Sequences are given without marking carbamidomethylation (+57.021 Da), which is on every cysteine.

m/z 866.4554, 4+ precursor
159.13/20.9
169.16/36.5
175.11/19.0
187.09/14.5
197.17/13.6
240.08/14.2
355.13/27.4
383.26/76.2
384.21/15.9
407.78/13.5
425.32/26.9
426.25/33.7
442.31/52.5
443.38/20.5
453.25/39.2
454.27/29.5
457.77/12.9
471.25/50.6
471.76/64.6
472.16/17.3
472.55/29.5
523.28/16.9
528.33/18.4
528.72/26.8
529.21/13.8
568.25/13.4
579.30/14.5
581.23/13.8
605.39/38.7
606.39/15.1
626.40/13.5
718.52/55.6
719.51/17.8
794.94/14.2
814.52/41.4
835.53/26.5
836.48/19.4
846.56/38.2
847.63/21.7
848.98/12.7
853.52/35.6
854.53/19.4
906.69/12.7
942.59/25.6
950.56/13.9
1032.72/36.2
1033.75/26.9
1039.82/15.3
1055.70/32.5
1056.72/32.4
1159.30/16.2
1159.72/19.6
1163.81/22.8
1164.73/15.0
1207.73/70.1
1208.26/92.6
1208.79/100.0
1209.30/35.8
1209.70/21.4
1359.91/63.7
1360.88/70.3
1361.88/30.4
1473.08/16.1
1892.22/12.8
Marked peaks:
- 175.11: y1
- 442.31: y4
- 605.39: y5
- 718.52: y6
- 846.56: y7
- 1032.72: y8
- 1163.81: y9
- 1359.91: y11
- 1473.08: y12
- 1892.22: y16
- 1159.30: y20(2+)
- 1207.73: y21(2+)
- 471.25: b4
- 568.25: b5
- 853.52: b8
- 950.56: b9
- 425.32: y4-NH3
- 240.08: b2-NH3
- 355.13: b3-NH3
- 453.25: b4-H2O
- 835.53: b8-H2O
- 159.13: immonium W
- 443.38: y4 isotope
- 606.39: y5 isotope
- 719.51: y6 isotope
- 847.63: y7 isotope
- 854.53: b8 isotope
- 1033.75: y8 isotope
- 1164.73: y9 isotope
Leading candidate: QQDVPLGDPVPPSQLGPHQLPVMWQLYPGLR, probability 99%
Chemical formula: C159H244N42O43S
Theoretical neutral mass: 3461.7918 Da
Share of listed intensity explained: 45%
Precursor neutral mass: 3461.792 Da

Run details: The peptides come from proteins digested with trypsin. MS/MS fragmentation: HCD. Fragment tolerance: 0.5 m/z.